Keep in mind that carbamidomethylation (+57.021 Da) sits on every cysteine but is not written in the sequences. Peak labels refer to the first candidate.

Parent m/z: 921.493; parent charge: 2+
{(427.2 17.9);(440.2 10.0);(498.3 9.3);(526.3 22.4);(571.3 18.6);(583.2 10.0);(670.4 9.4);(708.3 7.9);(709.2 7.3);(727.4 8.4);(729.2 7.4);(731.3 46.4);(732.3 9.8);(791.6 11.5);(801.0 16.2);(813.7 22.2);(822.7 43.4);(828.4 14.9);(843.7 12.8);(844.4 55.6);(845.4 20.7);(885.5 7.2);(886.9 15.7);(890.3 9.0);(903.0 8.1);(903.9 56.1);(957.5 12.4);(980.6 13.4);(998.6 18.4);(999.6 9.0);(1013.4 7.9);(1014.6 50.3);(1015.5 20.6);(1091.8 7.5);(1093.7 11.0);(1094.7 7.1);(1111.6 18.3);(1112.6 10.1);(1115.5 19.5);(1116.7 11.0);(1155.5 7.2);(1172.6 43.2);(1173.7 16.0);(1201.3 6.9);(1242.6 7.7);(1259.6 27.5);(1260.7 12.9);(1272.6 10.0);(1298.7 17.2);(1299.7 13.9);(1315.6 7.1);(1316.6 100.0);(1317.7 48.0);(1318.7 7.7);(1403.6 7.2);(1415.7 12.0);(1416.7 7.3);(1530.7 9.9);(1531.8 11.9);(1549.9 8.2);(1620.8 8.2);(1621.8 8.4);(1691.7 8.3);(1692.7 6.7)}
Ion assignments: 1316.6 = y13, 844.4 = y7, 1014.6 = y9, 1317.7 = y13 isotope, 731.3 = y6, 822.7 = y16 2+, 1172.6 = y11, 1259.6 = y12, 526.3 = b5, 845.4 = y7 isotope, 1015.5 = y9 isotope, 1115.5 = y10, 571.3 = y5, 998.6 = b11, 1111.6 = b12, 427.2 = b4, 1298.7 = y13-H2O, 1173.7 = y11 isotope, 828.4 = b9, 1299.7 = y13-H2O isotope, 980.6 = b11-H2O, 1260.7 = y12 isotope, 957.5 = y8, 1415.7 = y14, 1531.8 = b15-H2O, 1116.7 = y10 isotope, 1093.7 = b12-H2O, 1112.6 = b12 isotope, 440.2 = y4, 1530.7 = y15, 732.3 = y6 isotope, 670.4 = b7, 498.3 = a5, 999.6 = b11 isotope, 727.4 = b8, 1621.8 = b16 isotope, 1549.9 = b15, 1620.8 = b16, 708.3 = y14 2+, 1242.6 = y12-NH3, 1416.7 = y14 isotope, 885.5 = b10, 1155.5 = y11-NH3, 1094.7 = b12-H2O isotope
Interpretation: VVLDVGSGTGILCMFAAK[+4.0251]
Reliability: secure, 99%
Theoretical neutral mass: 1840.9729 Da; Bond coverage: 15 of 17; Protein: Protein arginine N-methyltransferase 1 (PRMT1, Q99873); Position in protein: 91-108; Organism: Homo sapiens; Neutral mass: 1840.971 Da

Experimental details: Derived from Homo sapiens. Experimental condition: strain: Flp-In T-REx 293; material: cells; time: 3 h induction. Enzyme used for proteolysis: trypsin. Acquisition was done on LTQ Orbitrap Elite. Fragment m/z values are accurate only to about 0.5.